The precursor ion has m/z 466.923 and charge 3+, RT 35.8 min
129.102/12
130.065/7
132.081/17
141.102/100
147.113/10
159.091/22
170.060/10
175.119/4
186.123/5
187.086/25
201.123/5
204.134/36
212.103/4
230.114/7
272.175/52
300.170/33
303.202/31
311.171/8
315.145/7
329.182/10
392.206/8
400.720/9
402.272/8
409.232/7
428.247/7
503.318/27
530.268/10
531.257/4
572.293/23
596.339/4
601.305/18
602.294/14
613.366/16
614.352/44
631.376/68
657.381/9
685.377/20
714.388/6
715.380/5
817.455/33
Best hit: RWTQLLANSAT[Dehydrated]R - less likely, 25%; RWTQLLANS[Dehydrated]ATR - less likely, 15%
These differ only in where the modification sits.
Explained peaks for the first candidate: 175.12: y1 +R; 530.27: y5; 601.31: y6 +A; 714.39: y7 +L; 572.29: b4; 685.38: b5 +L; 657.38: a5; 159.09: imm W

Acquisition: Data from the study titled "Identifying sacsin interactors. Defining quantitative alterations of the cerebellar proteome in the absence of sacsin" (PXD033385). The study covers Homo sapiens and Mus musculus. The digestion used trypsin. MS/MS fragmentation: HCD.